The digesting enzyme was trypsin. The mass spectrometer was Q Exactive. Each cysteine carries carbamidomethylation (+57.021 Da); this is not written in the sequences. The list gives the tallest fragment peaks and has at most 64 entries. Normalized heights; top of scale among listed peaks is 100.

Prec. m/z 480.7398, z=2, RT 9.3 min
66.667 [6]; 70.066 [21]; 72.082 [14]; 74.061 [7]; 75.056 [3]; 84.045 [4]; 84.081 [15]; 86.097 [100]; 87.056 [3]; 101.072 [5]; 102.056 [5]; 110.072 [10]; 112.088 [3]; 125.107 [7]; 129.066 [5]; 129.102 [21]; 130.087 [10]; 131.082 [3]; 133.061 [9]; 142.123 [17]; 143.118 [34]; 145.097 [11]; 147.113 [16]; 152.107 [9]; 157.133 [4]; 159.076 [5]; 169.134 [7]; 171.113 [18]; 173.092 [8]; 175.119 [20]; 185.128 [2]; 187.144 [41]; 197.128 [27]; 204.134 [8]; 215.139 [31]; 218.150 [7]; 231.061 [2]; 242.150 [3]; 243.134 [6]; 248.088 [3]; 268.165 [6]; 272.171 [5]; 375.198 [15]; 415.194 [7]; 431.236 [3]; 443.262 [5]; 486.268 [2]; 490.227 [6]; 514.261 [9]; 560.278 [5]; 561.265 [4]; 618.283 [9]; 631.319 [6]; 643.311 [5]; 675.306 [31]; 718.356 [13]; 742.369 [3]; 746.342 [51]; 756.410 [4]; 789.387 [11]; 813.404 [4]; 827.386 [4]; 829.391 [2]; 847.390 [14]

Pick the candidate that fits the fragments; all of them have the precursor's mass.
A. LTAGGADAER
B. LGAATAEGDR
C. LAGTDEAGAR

A, which is LTAGGADAER.

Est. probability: 0.99
Peak identities:
Imm-T	74.061
Imm-E-18	84.045
Imm-L/I	86.097
internal AG-28	101.072
Imm-E	102.056
Imm-R-17	112.088
internal AG	129.066
internal TA-28	145.097
internal TA	173.092
y1	175.119
a2	187.144
b2-18	197.128
b2	215.139
b3-18	268.165
y3	375.198
y9-18(2+)	415.194
y4	490.227
y5	561.265
y6	618.283
y7	675.306
y8	746.342
y9	847.390